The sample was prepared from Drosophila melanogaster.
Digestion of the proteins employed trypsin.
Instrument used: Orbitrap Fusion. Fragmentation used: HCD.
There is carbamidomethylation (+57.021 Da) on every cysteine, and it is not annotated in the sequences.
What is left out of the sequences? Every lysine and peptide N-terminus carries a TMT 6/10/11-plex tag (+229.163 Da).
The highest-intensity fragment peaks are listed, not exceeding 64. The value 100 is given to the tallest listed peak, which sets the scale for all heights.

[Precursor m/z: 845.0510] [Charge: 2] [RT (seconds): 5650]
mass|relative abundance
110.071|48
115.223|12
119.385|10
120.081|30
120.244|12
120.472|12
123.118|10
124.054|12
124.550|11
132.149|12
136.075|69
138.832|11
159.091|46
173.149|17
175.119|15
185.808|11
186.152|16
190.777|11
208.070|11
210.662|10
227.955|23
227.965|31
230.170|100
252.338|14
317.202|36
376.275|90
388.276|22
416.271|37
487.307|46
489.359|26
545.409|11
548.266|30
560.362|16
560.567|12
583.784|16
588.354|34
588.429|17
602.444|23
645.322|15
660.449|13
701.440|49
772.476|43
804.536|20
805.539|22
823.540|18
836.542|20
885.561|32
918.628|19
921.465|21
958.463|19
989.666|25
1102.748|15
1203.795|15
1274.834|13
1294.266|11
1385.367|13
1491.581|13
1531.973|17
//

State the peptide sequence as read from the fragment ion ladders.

The precursor is at m/z 845.0510, its charge is 2+, and its neutral mass is 1688.087 Da.

Here is the y series, read from the C-terminus and starting from water plus a proton (19.018):
y1 376.275: +357.257 = K(+229.16)
y2 489.359: +113.084 = L/I
y3 602.444: +113.085 = L/I
y5 804.536: +202.092 = a gap consistent with A + M, or T + T
Remaining mass between the last y ion and MH+: 884.56 = a gap (residues unknown)

The b series is read from the N-terminus and starts from a proton (1.007):
b1 317.202: +316.195 = S with the terminal +229.16
b2 416.271: +99.069 = V
b3 487.307: +71.036 = A
b4 588.354: +101.047 = T
b5 701.440: +113.086 = L/I
b6 772.476: +71.036 = A
b7 885.561: +113.085 = L/I

From these steps alone: SVATLAL[202.092 Da]LLK. Any L could be I.

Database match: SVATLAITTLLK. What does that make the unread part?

The gap of 202.092 is TT, calculated 202.095.
Calculated mass 1688.085 Da; observed 1688.087 Da.

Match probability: 99%
Fragment matches:
230.17  tag ion
317.20  b1
376.28  y1
388.28  a2
416.27  b2
487.31  b3
489.36  y2
560.36  a4
588.35  b4
602.44  y3
701.44  b5
772.48  b6
804.54  y5
836.54  precursor-NH3^2
885.56  b7